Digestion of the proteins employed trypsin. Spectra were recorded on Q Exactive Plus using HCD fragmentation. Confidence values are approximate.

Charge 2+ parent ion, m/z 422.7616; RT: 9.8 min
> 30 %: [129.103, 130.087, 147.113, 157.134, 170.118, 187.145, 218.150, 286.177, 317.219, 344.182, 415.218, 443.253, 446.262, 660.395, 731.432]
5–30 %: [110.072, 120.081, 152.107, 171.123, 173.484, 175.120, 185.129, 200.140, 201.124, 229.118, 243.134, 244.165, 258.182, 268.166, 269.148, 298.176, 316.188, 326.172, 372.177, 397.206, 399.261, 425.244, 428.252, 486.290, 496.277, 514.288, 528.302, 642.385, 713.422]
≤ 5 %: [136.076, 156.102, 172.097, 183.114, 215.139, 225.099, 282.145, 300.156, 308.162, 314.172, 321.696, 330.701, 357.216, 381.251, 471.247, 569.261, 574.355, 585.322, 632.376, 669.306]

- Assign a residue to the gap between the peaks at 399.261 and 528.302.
  The gap amounts to 129.041; the matching residue is glutamate (E) at residue mass 129.043.

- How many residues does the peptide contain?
  7 residues.

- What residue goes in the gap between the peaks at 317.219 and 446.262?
  For a gap of 129.043, the match is glutamate (E), with residue mass 129.043.

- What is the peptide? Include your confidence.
  LAK(+86.04)EVAK (confidence 0.90)

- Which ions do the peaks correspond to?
  129.10 y1-H2O, 130.09 y1-NH3, 147.11 y1, 157.13 a2, 185.13 b2, 200.14 y2-H2O, 201.12 y2-NH3, 218.15 y2, 229.12 int EV, 258.18 int AK(+86.04)-CO, 282.15 int EVA-H2O, 286.18 int AK(+86.04), 300.16 int EVA, 316.19 int K(+86.04)E-CO, 317.22 y3, 321.70 y5-H2O^2, 326.17 int K(+86.04)E-H2O, 330.70 y5^2, 344.18 int K(+86.04)E, 357.22 y6-H2O^2, 381.25 b3-H2O, 397.21 int AK(+86.04)E-H2O, 399.26 b3, 415.22 int AK(+86.04)E, 428.25 y4-H2O, 443.25 int K(+86.04)EV, 446.26 y4, 514.29 int AK(+86.04)EV, 528.30 b4, 642.39 y5-H2O, 660.40 y5, 713.42 y6-H2O, 731.43 y6

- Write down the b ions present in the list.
  b2, b3 and b4.

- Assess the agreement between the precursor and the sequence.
  The error is +2.5 ppm relative to the theoretical m/z of 422.7606.

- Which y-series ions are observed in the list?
  y1, y2, y3, y4, y5 and y6.